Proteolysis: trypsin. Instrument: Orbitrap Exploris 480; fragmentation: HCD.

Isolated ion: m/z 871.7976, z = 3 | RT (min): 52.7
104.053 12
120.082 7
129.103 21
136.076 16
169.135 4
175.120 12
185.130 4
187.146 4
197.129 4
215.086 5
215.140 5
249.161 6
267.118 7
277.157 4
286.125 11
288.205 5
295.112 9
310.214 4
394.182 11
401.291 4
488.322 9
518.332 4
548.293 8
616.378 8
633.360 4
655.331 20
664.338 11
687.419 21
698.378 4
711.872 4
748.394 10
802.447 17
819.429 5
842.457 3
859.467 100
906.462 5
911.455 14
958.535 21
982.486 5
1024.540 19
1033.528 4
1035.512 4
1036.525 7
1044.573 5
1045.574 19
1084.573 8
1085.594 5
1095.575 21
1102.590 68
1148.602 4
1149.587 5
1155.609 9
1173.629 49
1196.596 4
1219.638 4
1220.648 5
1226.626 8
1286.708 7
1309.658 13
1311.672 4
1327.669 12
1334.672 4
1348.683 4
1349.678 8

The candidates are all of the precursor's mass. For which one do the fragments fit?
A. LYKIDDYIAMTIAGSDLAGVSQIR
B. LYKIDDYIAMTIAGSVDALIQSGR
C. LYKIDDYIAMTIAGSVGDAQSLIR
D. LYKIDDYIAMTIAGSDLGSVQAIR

LYKIDDYIAMTIAGSVGDAQSLIR, candidate C. Matches (b and y ions) = 18 for A, 18 for B, 24 for C and 18 for D.

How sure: 99%
Marked peaks: 859.467 [y8]; 1102.590 [y11]; 1173.629 [y12]; 958.535 [y9]; 687.419 [y6]; 1095.575 [b9]; 655.331 [b11-H2O²⁺]; 1045.574 [y10]; 1024.540 [b8]; 802.447 [y7]; 136.076 [Imm-Y]; 911.455 [b7]; 1309.658 [b11-H2O]; 104.053 [Imm-M]; 175.120 [y1]; 1327.669 [b11]; 664.338 [b11²⁺]; 748.394 [b6]; 1155.609 [y12-H2O]; 488.322 [y4]; 1226.626 [b10]; 548.293 [b9²⁺]; 616.378 [y5]; 1084.573 [y11-H2O]; 1286.708 [y13]; 249.161 [a2]; 215.140 [internal-TI]; 288.205 [y2]; 277.157 [b2]; 187.146 [internal-TI-CO]; 518.332 [b4]; 197.129 [internal-TI-H2O]; 185.130 [internal-IA]; 401.291 [y3]; 711.872 [b12-H2O²⁺]; 633.360 [b5]
Looks chimeric with: M[Oxidation]FVEALEEIAM[Oxidation]DIAK/2 at m/z 871.43, with 295.112 [b2]; 394.182 [b3]; 906.462 [y8]; 1035.512 [y9]; 1219.638 [y11]; 1348.683 [y12]